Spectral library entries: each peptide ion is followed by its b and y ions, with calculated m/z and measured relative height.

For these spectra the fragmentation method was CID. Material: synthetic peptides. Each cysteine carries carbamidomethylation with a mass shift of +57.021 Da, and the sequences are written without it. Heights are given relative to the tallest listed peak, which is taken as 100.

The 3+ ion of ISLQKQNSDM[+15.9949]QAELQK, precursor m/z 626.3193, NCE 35
  201.123: 5 "b2"
  259.153: 1 "y4²⁺"
  275.171: 2 "y2"
  294.671: 1 "y5²⁺"
  314.207: 1 "b3"
  349.713: 1 "b6²⁺"
  358.701: 1 "y6²⁺"
  388.255: 7 "y3"
  406.735: 2 "b7²⁺"
  432.218: 12 "y7²⁺"
  442.266: 8 "b4"
  450.251: 2 "b8²⁺"
  489.732: 6 "y8²⁺"
  507.764: 12 "b9²⁺"
  517.298: 11 "y4"
  533.248: 6 "y9²⁺"
  570.361: 3 "b5"
  581.282: 8 "b10²⁺"
  588.335: 21 "y5"
  590.269: 8 "y10²⁺"
  645.311: 10 "b11²⁺"
  654.298: 6 "y11²⁺"
  680.830: 5 "b12²⁺"
  698.420: 5 "b6"
  716.394: 12 "y6"
  718.346: 39 "y12²⁺"
  745.351: 9 "b13²⁺"
  782.375: 41 "y13²⁺"
  801.893: 5 "b14²⁺"
  812.462: 6 "b7"
  838.917: 100 "y14²⁺"
  863.429: 11 "y7"
  865.923: 13 "b15²⁺"
  882.433: 85 "y15²⁺"
  899.495: 3 "b8"
  978.456: 5 "y8"
  1014.521: 5 "b9"
  1065.488: 2 "y9"
  1161.557: 1 "b10"
  1179.531: 1 "y10"
  1289.615: 1 "b11"
  1307.590: 1 "y11"
  1360.653: 1 "b12"
  1489.695: 1 "b13"
  1602.779: 1 "b14"

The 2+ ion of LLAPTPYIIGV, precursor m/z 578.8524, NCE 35
  175.108: 21 "y2"
  227.175: 28 "b2"
  288.192: 26 "y3"
  298.213: 27 "b3"
  395.265: 4 "b4"
  401.276: 42 "y4"
  496.313: 78 "b5"
  564.339: 29 "y5"
  593.366: 1 "b6"
  661.392: 100 "y6"
  756.429: 44 "b7"
  762.440: 4 "y7"
  859.492: 76 "y8"
  869.513: 60 "b8"
  930.529: 3 "y9"
  982.597: 88 "b9"
  1039.619: 20 "b10"
  1043.614: 1 "y10"

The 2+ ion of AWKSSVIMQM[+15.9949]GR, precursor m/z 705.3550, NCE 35
  232.140: 2 "y2"
  258.124: 14 "b2"
  330.179: 2 "b6²⁺"
  376.183: 4 "y6²⁺"
  379.176: 11 "y3"
  386.219: 10 "b3"
  452.241: 3 "b8²⁺"
  469.233: 3 "y8²⁺"
  473.251: 31 "b4"
  507.234: 30 "y4"
  516.271: 4 "b9²⁺"
  560.283: 8 "b5"
  576.797: 100 "y10²⁺"
  618.299: 11 "b11²⁺"
  638.275: 56 "y5"
  659.351: 50 "b6"
  669.836: 19 "y11²⁺"
  751.359: 83 "y6"
  772.435: 28 "b7"
  850.427: 21 "y7"
  903.476: 19 "b8"
  937.459: 42 "y8"
  1024.491: 97 "y9"
  1031.534: 8 "b9"
  1152.586: 14 "y10"
  1178.570: 5 "b10"
  1235.591: 12 "b11"

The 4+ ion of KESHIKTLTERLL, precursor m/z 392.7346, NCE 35
  132.102: 14 "y1"
  173.092: 1 "b3²⁺"
  199.111: 2 "b5³⁺"
  201.147: 1 "y3²⁺"
  241.622: 9 "b4²⁺"
  241.810: 9 "b6³⁺"
  245.186: 5 "y2"
  258.145: 2 "b2"
  265.668: 3 "y4²⁺"
  275.492: 1 "b7³⁺"
  298.164: 76 "b5²⁺"
  313.187: 9 "b8³⁺"
  316.192: 24 "y5²⁺"
  325.206: 1 "y8³⁺"
  345.177: 2 "b3"
  346.870: 16 "b9³⁺"
  362.211: 5 "b6²⁺"
  362.901: 15 "y9³⁺"
  401.287: 34 "y3"
  408.587: 5 "y10³⁺"
  412.735: 3 "b7²⁺"
  423.258: 1 "y7²⁺"
  437.598: 31 "y11³⁺"
  441.917: 15 "b11³⁺"
  469.277: 26 "b8²⁺"
  479.612: 49 "b12³⁺"
  480.612: 38 "y12³⁺"
  482.236: 7 "b4"
  487.306: 15 "y8²⁺"
  519.801: 4 "b9²⁺"
  530.330: 100 "y4"
  543.848: 41 "y9²⁺"
  584.322: 1 "b10²⁺"
  595.320: 4 "b5"
  612.377: 1 "y10²⁺"
  631.377: 28 "y5"
  662.373: 1 "b11²⁺"
  720.414: 1 "y12²⁺"
  723.415: 1 "b6"
  744.461: 1 "y6"
  824.462: 1 "b7"
  845.509: 3 "y7"
  937.547: 1 "b8"

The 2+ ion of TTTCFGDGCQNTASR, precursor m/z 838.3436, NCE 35
  262.151: 10 "y2"
  304.150: 1 "b3"
  333.188: 15 "y3"
  434.236: 14 "y4"
  447.198: 1 "y8²⁺"
  464.181: 3 "b4"
  548.279: 28 "y5"
  606.757: 9 "y11²⁺"
  611.249: 12 "b5"
  668.271: 6 "b6"
  676.337: 32 "y6"
  686.772: 26 "y12²⁺"
  737.296: 100 "y13²⁺"
  783.298: 37 "b7"
  787.820: 8 "y14²⁺"
  836.368: 2 "y7"
  840.319: 2 "b8"
  893.389: 70 "y8"
  1000.350: 6 "b9"
  1008.416: 18 "y9"
  1065.438: 100 "y10"
  1128.408: 7 "b10"
  1212.506: 71 "y11"
  1242.451: 14 "b11"
  1343.499: 9 "b12"
  1372.537: 17 "y12"
  1414.536: 8 "b13"
  1473.585: 10 "y13"
  1501.568: 2 "b14"

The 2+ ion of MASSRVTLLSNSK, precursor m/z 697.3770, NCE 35
  203.085: 1 "b2"
  234.145: 16 "y2"
  290.117: 2 "b3"
  331.198: 11 "y6²⁺"
  348.188: 16 "y3"
  367.187: 4 "b7²⁺"
  431.256: 3 "y8²⁺"
  435.220: 45 "y4"
  480.271: 7 "b9²⁺"
  509.306: 6 "y9²⁺"
  533.250: 18 "b5"
  548.304: 31 "y5"
  552.822: 8 "y10²⁺"
  596.338: 21 "y11²⁺"
  624.324: 13 "b12²⁺"
  631.857: 12 "y12²⁺"
  632.318: 23 "b6"
  661.388: 29 "y6"
  733.366: 18 "b7"
  762.436: 19 "y7"
  846.450: 58 "b8"
  861.504: 15 "y8"
  959.534: 100 "b9"
  1017.605: 3 "y9"
  1046.566: 32 "b10"
  1104.637: 7 "y10"
  1160.609: 40 "b11"
  1191.669: 6 "y11"
  1247.641: 36 "b12"
  1262.706: 1 "y12"

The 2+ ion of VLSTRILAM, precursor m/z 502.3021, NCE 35
  150.058: 15 "y1"
  213.160: 28 "b2"
  221.095: 29 "y2"
  279.174: 1 "b5²⁺"
  300.192: 5 "b3"
  302.186: 1 "y5²⁺"
  334.180: 7 "y3"
  392.258: 1 "b7²⁺"
  396.226: 5 "y7²⁺"
  401.239: 2 "b4"
  427.777: 29 "b8²⁺"
  447.264: 9 "y4"
  452.768: 14 "y8²⁺"
  557.341: 8 "b5"
  603.365: 10 "y5"
  670.425: 13 "b6"
  704.412: 10 "y6"
  783.509: 51 "b7"
  791.444: 100 "y7"
  854.546: 44 "b8"
  904.528: 4 "y8"